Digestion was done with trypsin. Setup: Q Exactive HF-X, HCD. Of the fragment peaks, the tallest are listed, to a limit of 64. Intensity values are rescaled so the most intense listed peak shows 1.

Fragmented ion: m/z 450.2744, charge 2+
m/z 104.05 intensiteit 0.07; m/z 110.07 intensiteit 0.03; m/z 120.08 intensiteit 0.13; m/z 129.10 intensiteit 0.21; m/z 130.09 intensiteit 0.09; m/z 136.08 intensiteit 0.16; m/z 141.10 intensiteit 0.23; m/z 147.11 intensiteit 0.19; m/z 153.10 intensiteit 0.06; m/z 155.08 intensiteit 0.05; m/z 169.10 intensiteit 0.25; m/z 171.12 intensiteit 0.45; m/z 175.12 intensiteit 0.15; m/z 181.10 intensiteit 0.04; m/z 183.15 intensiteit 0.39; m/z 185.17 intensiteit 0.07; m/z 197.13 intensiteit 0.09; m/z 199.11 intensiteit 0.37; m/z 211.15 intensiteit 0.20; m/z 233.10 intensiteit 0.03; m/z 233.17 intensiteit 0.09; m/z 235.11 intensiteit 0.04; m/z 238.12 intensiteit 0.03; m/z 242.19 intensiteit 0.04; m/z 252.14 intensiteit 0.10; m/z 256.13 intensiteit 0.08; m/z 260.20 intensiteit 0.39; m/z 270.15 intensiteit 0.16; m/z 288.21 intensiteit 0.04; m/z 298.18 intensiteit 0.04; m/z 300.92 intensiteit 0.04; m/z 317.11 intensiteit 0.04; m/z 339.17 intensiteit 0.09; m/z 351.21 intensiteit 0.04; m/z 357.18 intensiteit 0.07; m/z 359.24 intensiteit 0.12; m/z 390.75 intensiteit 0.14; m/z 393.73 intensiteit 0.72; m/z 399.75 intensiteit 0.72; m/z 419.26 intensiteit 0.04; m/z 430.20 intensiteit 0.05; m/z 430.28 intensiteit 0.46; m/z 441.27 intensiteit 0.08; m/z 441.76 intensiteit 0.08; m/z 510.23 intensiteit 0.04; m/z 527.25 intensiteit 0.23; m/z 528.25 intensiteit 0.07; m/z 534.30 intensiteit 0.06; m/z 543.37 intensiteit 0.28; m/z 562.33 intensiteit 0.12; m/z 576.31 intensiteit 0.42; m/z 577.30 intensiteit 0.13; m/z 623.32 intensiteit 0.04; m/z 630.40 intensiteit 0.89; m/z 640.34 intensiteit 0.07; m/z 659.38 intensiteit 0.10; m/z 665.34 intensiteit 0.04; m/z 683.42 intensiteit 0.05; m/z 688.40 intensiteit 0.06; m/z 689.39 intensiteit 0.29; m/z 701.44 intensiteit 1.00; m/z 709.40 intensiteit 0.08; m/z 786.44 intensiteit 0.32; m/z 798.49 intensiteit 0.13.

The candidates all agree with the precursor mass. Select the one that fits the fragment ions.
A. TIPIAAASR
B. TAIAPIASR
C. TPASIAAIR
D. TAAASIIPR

TPASIAAIR, listed as C.

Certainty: 0.99
Peaks accounted for: 141.10 is internal-PA-CO, 169.10 is internal-PA, 171.12 is a2, 175.12 is y1, 181.10 is b2-H2O, 199.11 is b2, 238.12 is internal-PAS-H2O, 252.14 is b3-H2O, 256.13 is internal-PAS, 270.15 is b3, 288.21 is y2, 339.17 is b4-H2O, 357.18 is b4, 359.24 is y3, 390.75 is y8-H2O++, 399.75 is y8++, 430.28 is y4, 441.27 is precursor-H2O++, 441.76 is precursor-NH3++, 543.37 is y5, 630.40 is y6, 683.42 is y7-H2O, 701.44 is y7, 798.49 is y8